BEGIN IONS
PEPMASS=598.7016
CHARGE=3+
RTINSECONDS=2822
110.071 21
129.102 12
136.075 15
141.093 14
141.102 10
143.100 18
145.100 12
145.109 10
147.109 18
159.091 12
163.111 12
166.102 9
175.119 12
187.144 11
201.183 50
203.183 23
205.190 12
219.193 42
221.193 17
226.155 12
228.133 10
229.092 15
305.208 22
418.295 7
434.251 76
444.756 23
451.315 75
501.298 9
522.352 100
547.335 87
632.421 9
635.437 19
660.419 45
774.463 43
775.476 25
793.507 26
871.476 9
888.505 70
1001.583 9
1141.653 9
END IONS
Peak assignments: y1 at 451.315; y2 at 522.352; y3 at 635.437; y5 at 793.507; b1 at 434.251; b2 at 547.335; b3 at 660.419; b4 at 774.463; b5 at 888.505; b6 at 1001.583; b5-NH3 at 871.476; b8-H2O at 1141.653; a3 at 632.421; internal-IN at 228.133; internal-NN at 229.092
Leading candidate: (+304.21)-ELINNLGTIAK(+304.21) 99%
Modifications: an iTRAQ 8-plex tag on the N-terminus and an iTRAQ 8-plex tag on K11
Formula: C66[13C]14H140N20[15N]2O23
Theoretical neutral mass: 1793.0872 Da
Mass error: -2.4 ppm
Matched intensity: 59%
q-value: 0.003
Specificity: one end was not made by the enzyme

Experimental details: The sample was taken from Prorocentrum donghaiense. Conditions of this sample: material: cells; medium: K medium in filtered seawater (30 psu); itraq mix: 19, 22, 25 and 28 °C, two biological replicates each. The digesting enzyme was trypsin. Recorded with HCD fragmentation (instrument: Q Exactive).